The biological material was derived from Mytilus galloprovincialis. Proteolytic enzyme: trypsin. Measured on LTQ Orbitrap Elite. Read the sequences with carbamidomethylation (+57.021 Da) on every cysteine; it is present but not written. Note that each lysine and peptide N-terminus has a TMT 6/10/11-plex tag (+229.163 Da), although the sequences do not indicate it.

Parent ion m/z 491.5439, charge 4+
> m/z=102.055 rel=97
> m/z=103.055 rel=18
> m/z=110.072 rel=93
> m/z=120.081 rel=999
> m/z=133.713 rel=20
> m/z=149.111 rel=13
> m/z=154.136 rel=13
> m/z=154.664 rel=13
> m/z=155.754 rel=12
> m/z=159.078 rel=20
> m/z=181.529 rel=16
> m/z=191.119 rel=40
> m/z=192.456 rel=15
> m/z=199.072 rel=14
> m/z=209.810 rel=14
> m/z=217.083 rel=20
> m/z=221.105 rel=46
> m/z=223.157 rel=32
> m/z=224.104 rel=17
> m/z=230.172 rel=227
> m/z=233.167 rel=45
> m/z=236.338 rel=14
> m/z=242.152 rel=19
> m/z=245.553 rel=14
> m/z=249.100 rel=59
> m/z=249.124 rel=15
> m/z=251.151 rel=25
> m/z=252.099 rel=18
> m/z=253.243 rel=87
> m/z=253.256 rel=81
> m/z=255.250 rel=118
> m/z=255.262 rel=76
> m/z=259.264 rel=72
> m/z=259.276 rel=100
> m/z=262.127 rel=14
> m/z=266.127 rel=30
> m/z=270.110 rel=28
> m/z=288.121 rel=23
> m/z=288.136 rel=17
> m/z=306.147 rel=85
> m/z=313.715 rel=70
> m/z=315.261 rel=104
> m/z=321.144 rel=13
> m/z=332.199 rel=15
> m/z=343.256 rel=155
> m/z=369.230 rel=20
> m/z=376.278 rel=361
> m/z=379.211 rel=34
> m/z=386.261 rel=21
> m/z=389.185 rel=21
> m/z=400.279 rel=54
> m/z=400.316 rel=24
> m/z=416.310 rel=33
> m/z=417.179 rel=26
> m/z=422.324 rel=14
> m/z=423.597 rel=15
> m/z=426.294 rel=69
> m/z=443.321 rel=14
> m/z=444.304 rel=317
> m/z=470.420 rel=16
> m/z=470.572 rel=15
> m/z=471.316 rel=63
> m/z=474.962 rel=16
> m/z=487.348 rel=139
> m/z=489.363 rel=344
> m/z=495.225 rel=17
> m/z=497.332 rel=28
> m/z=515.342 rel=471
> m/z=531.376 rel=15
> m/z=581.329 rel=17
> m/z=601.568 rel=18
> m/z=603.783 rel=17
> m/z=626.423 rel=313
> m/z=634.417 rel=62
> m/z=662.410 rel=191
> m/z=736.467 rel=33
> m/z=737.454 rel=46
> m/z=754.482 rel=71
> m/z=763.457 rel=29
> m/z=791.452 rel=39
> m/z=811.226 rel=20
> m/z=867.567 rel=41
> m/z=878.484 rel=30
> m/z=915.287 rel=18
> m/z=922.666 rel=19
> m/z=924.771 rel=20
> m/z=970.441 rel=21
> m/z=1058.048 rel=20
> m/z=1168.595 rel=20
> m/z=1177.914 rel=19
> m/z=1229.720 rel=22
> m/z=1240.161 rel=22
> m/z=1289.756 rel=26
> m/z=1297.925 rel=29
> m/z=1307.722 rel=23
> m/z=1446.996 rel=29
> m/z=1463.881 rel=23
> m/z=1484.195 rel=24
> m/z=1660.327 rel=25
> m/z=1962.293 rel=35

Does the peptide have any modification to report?
The answer is no.

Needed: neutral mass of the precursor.
Result 1962.146 Da; calc: (m/z − 1.00728) × 4.

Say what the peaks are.
y1 (376.278), y2 (489.363), y3 (626.423), y3^2 (313.715), y4 (754.482), y5 (867.567), b1 (343.256), b2 (444.304), b3 (515.342), b4 (662.410), b5 (791.452), b6 (878.484), y4-H2O (736.467), y4-NH3 (737.454), y4-NH3^2 (369.230), b2-H2O (426.294), b3-H2O (497.332), a1 (315.261), a2 (416.310), a3 (487.348), a4 (634.417), a5 (763.457), int(SA) (159.078), int(ES-H2O) (199.072), int(ES) (217.083), int(HI-CO) (223.157), int(LQ) (242.152), int(HI) (251.151), int(QH) (266.127), int(ESA-H2O) (270.110), int(ESA) (288.121), int(SAF-H2O) (288.136), int(SAF) (306.147), int(AFL) (332.199), int(LQH) (379.211), immonium E (102.055), immonium H (110.072), immonium F (120.081), tag ion (230.172)

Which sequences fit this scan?
ITAFESAFLQHIK, very strong

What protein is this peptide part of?
ATP synthase subunit alpha (MGAL_10B056553, A0A8B6CRC1), residues 502 to 514.

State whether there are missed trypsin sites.
No missed cleavages.

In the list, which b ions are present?
b1, b2, b3, b4, b5 and b6.